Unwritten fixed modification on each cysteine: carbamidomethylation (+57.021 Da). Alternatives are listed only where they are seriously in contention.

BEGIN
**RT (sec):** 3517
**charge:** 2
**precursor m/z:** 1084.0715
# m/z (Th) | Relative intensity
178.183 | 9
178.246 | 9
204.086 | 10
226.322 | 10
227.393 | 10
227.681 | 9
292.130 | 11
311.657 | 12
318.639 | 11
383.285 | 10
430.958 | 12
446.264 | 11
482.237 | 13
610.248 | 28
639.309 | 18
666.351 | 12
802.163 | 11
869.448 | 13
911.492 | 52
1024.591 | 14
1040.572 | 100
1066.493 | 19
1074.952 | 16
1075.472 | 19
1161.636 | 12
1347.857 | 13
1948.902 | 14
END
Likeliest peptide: DHVYLQLHHLPPEQLATR - 60%
Fragment annotation: 911.492 y8; 1024.591 y9; 1161.636 y10; 869.448 b7

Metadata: Species sampled: Homo sapiens. Experimental condition: material: retinal pigment epithelium, organelle-enriched fraction; clinical group: early AMD (Minnesota Grading System stage 2). The protease here was trypsin. Acquisition was done on Orbitrap Fusion Lumos.